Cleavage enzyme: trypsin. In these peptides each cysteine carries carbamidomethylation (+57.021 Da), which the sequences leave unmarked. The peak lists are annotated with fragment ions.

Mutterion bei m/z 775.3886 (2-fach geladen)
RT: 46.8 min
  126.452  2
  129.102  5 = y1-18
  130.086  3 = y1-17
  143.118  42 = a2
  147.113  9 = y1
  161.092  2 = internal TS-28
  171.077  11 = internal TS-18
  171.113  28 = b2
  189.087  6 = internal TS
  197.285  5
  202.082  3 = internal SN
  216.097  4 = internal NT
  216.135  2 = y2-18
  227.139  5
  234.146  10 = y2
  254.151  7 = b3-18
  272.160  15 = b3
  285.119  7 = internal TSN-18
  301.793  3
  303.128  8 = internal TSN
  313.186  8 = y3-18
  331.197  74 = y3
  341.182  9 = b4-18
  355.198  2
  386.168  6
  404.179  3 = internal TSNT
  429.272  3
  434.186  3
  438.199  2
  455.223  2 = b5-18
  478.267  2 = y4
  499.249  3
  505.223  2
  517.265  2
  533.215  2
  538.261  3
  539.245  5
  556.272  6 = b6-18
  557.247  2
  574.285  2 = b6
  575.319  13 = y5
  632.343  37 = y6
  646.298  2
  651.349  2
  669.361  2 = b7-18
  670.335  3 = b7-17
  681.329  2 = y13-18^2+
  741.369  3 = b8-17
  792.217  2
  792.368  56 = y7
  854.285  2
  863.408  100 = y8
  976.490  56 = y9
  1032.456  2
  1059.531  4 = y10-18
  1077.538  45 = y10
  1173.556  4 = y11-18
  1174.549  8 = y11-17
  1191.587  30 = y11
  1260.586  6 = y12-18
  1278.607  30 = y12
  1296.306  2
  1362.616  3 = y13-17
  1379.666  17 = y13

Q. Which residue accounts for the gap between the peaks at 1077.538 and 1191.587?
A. Measured gap 114.049 versus residue mass 114.043: a match to asparagine (N).

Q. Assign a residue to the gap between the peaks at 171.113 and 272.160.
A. They sit 101.047 apart, and that matches threonine (T) (residue mass 101.048).

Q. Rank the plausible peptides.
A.
#1 GITSNTLACGPFPSK	firm, 99%